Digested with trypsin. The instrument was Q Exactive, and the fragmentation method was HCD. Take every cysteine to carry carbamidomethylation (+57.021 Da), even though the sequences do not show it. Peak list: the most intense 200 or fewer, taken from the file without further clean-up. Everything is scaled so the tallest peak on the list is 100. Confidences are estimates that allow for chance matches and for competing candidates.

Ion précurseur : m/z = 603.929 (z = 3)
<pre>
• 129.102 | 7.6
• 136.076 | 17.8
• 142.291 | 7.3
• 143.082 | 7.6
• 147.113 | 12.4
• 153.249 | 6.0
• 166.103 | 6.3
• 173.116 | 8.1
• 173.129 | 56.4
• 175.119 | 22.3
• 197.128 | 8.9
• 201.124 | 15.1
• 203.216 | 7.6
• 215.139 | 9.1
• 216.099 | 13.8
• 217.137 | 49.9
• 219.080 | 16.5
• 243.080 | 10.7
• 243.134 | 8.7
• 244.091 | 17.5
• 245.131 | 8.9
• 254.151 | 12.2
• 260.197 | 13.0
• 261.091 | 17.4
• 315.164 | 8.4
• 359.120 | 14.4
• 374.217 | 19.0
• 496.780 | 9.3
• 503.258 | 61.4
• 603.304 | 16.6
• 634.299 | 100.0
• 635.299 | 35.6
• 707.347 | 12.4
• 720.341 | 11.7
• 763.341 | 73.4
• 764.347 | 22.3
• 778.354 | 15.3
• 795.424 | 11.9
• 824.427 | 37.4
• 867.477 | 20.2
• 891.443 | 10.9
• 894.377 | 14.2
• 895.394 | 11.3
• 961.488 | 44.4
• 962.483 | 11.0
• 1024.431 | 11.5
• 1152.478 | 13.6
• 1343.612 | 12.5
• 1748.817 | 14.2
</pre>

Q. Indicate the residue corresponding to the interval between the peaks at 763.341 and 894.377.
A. The peaks are 131.036 apart, matching methionine (M) with residue mass 131.040.

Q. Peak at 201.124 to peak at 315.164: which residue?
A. The gap amounts to 114.040; the matching residue is asparagine (N) at residue mass 114.043.

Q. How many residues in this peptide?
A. 15 residues.

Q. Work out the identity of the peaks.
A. 175.119: y1 +R; 374.217: y3 +QA; 503.258: y4 +E; 634.299: y5 +M; 763.341: y6 +E; 894.377: y7 +M; 1152.478: y9 +EE; 201.124: b2 +TV; 315.164: b3 +N; 173.129: a2; 216.099: int. NE-CO; 243.080: int. EM-H2O; 244.091: int. NE; 261.091: int. EM; 359.120: int. NED; 635.299: y5 iso1; 764.347: y6 iso1

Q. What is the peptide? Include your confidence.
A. TVNEDVEEMEMEQAR (confidence 99%)

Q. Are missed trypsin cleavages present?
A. None present.

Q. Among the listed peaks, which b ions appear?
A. b2 and b3.